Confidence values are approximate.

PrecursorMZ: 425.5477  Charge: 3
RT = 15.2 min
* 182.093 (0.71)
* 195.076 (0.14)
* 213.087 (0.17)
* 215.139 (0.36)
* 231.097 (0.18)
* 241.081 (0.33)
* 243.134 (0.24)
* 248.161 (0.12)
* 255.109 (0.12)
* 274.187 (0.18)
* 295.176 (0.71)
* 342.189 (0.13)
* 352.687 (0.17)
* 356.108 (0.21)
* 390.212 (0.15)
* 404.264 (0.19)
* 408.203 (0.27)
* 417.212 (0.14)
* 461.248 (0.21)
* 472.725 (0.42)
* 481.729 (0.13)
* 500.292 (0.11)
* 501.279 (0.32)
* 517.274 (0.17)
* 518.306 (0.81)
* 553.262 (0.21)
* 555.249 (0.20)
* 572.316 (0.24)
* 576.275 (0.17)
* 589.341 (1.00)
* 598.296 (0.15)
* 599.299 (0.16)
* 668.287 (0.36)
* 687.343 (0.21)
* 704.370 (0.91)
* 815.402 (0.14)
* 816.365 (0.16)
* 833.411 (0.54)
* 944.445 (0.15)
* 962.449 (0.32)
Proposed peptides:
1. QALEEDANRTK (0.99)
Modified residues: none; Formula: C51H87N17O21; Precursor mass error: -3.9 ppm; Explained intensity: 77%; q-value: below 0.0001; Protein: Dynein heavy chain, cytoplasmic (LMXM_25_0980, E9AXH6); Position in protein: 3505-3515; Protein's organism: Leishmania mexicana; Precursor neutral mass: 1273.621 Da
Peak annotations: 248.161 [y2], 404.264 [y3], 518.306 [y4], 589.341 [y5], 295.176 [y5++], 704.370 [y6], 352.687 [y6++], 833.411 [y7], 417.212 [y7++], 962.449 [y8], 481.729 [y8++], 500.292 [y4-H2O], 501.279 [y4-NH3], 572.316 [y5-NH3], 687.343 [y6-NH3], 815.402 [y7-H2O], 408.203 [y7-H2O++], 944.445 [y8-H2O], 472.725 [y8-H2O++], 182.093 [b2-H2O], 553.262 [b5-H2O], 668.287 [b6-H2O], 215.139 [LE-CO internal], 243.134 [LE internal], 342.189 [ANR internal]

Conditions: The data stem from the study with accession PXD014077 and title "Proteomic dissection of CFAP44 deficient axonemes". This sample is of Leishmania mexicana MHOM/GT/2001/U1103 origin. Sample conditions: strain: MHOM/GT/2001/U1103 Cas9 T7; material: flagellar skeletons (axonemes) of promastigotes; genotype: parental (Cas9 T7); extract: detergent- and salt-insoluble flagellar skeleton fraction. The peptides result from digestion with trypsin. Instrument: Q Exactive (fragmentation by HCD).